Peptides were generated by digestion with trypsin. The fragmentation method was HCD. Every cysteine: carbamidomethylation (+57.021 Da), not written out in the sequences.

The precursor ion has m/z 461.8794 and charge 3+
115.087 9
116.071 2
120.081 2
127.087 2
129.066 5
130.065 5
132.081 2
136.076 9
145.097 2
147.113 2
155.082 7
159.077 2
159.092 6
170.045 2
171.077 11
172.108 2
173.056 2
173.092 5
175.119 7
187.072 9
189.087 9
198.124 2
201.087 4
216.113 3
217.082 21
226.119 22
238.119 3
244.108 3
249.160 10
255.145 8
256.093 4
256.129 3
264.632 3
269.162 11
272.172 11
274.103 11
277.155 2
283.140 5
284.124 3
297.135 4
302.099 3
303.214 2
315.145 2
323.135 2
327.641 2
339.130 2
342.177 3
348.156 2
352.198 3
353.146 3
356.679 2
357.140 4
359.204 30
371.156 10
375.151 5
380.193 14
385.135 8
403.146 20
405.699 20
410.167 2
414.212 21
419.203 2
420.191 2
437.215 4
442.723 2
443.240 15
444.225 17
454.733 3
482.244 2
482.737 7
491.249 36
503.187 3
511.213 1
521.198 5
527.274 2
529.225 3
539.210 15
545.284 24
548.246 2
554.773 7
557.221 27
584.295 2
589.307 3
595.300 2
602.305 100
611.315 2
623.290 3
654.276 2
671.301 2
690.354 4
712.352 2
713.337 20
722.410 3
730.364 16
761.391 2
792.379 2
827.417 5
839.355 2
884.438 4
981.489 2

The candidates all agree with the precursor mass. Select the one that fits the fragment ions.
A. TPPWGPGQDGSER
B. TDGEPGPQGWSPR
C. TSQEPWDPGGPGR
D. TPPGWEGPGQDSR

Answer: B, TDGEPGPQGWSPR. Matched b and y ions by option: 2 for A, 18 for B, 3 for C and 1 for D.

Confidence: near certain
Annotated peaks: int(PG-CO) at 127.087 | int(PG) at 155.082 | int(GE-CO) at 159.077 | imm W at 159.092 | int(DG) at 173.056 | y1 at 175.119 | int(GE) at 187.072 | a2 at 189.087 | int(PQ-CO) at 198.124 | int(GW-CO) at 216.113 | b2 at 217.082 | int(PQ) at 226.119 | int(GW) at 244.108 | y2-NH3 at 255.145 | b3-H2O at 256.093 | y4-NH3^2+ at 264.632 | y2 at 272.172 | b3 at 274.103 | int(GPQ) at 283.140 | int(GEP) at 284.124 | int(DGE) at 302.099 | y3-NH3 at 342.177 | y6-H2O^2+ at 356.679 | y3 at 359.204 | a4 at 375.151 | int(PGPQ) at 380.193 | b4-H2O at 385.135 | b4 at 403.146 | y7-NH3^2+ at 405.699 | y7^2+ at 414.212 | int(PGPQG) at 437.215 | y8^2+ at 442.723 | y9-H2O^2+ at 482.244 | y9-NH3^2+ at 482.737 | y9^2+ at 491.249 | y4-H2O at 527.274 | a6 at 529.225 | b6-H2O at 539.210 | y4 at 545.284 | b6 at 557.221 | y5-H2O at 584.295 | y5 at 602.305 | int(PGPQGW) at 623.290 | b7 at 654.276 | y6-H2O at 712.352 | y6-NH3 at 713.337 | y6 at 730.364 | y7 at 827.417 | b9 at 839.355 | y8 at 884.438 | y9 at 981.489